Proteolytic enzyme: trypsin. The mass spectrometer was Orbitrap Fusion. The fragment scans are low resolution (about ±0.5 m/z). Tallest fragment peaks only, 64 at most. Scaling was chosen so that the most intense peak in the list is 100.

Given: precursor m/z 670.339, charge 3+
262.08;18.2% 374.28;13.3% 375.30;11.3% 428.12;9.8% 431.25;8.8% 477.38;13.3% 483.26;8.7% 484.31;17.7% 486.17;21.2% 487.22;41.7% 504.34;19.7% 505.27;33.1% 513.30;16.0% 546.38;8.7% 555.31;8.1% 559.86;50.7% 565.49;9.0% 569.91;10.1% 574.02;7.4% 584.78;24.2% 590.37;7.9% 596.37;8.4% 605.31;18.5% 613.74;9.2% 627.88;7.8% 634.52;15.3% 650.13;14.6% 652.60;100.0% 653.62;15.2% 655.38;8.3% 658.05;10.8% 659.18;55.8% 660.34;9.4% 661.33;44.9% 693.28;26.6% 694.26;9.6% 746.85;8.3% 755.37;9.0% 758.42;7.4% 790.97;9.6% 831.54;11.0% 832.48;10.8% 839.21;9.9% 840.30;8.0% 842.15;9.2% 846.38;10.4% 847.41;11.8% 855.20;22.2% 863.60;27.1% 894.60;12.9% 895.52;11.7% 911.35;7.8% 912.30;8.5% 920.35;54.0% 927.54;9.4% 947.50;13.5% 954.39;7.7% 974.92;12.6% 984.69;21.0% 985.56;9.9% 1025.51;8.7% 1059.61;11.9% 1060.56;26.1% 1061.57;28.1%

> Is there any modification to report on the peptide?
No, nothing to report.

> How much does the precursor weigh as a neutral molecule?
2007.995 Da, the result of (m/z minus 1.00728) times 3.

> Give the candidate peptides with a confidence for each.
GLISEEELIANFFQDQR (prob. 0.99)

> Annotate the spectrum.
513.30 is y8++, 546.38 is y4, 569.91 is y9++, 659.18 is b12++, 693.28 is y5, 694.26 is y5 isotope, 755.37 is y12++, 758.42 is b7, 863.60 is y14++, 920.35 is y15++, 954.39 is y7, 984.69 is b9, 985.56 is b9 isotope, 1025.51 is y8

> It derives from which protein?
Uncharacterized protein (KP509_15G060400, A0A8T2T3X4), residues 125 to 141.

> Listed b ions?
b7, b9 and b12.